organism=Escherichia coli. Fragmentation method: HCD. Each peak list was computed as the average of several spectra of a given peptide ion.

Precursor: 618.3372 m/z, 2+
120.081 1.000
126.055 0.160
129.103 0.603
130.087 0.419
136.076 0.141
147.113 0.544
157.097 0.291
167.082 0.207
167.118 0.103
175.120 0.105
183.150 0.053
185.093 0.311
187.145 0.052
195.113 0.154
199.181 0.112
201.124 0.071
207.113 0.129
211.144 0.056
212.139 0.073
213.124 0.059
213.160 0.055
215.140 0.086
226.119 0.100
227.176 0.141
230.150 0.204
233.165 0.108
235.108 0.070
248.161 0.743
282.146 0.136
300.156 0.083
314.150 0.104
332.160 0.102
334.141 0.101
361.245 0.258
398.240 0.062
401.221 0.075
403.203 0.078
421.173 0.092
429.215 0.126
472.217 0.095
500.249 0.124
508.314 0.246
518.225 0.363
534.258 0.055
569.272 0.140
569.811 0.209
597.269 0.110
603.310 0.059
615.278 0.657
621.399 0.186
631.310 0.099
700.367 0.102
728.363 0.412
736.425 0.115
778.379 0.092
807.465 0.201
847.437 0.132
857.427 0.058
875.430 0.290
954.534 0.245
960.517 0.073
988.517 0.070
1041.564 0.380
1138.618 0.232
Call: PPSFADIFLTK
Confidence: almost certain
Mods: none; Elemental formula: C60H90N12O16; Theoretical neutral mass: 1234.6598 Da
Ions assigned:
120.081 1.000 Imm-F
126.055 0.160 unassigned
129.103 0.603 y1-H2O
130.087 0.419 y1-NH3
136.076 0.141 unassigned
147.113 0.544 y1
157.097 0.291 PS-CO internal
167.082 0.207 PS-H2O internal
167.118 0.103 a2
175.120 0.105 unassigned
183.150 0.053 unassigned
185.093 0.311 PS internal
187.145 0.052 LT-CO internal
195.113 0.154 b2
199.181 0.112 unassigned
201.124 0.071 unassigned
207.113 0.129 SF-CO internal
211.144 0.056 unassigned
212.139 0.073 unassigned
213.124 0.059 unassigned
213.160 0.055 unassigned
215.140 0.086 LT internal
226.119 0.100 unassigned
227.176 0.141 unassigned
230.150 0.204 y2-H2O
233.165 0.108 unassigned
235.108 0.070 SF internal
248.161 0.743 y2
282.146 0.136 b3
300.156 0.083 ADI internal
314.150 0.104 PSF-H2O internal
332.160 0.102 PSF internal
334.141 0.101 FAD internal
361.245 0.258 y3
398.240 0.062 unassigned
401.221 0.075 a4
403.203 0.078 PSFA internal
421.173 0.092 SFAD internal
429.215 0.126 b4
472.217 0.095 unassigned
500.249 0.124 b5
508.314 0.246 y4
518.225 0.363 PSFAD internal
534.258 0.055 unassigned
569.272 0.140 unassigned
569.811 0.209 y10^2+
597.269 0.110 b6-H2O
603.310 0.059 unassigned
615.278 0.657 b6
621.399 0.186 y5
631.310 0.099 PSFADI internal
700.367 0.102 a7
728.363 0.412 b7
736.425 0.115 y6
778.379 0.092 unassigned
807.465 0.201 y7
847.437 0.132 a8
857.427 0.058 b8-H2O
875.430 0.290 b8
954.534 0.245 y8
960.517 0.073 a9
988.517 0.070 b9
1041.564 0.380 y9
1138.618 0.232 y10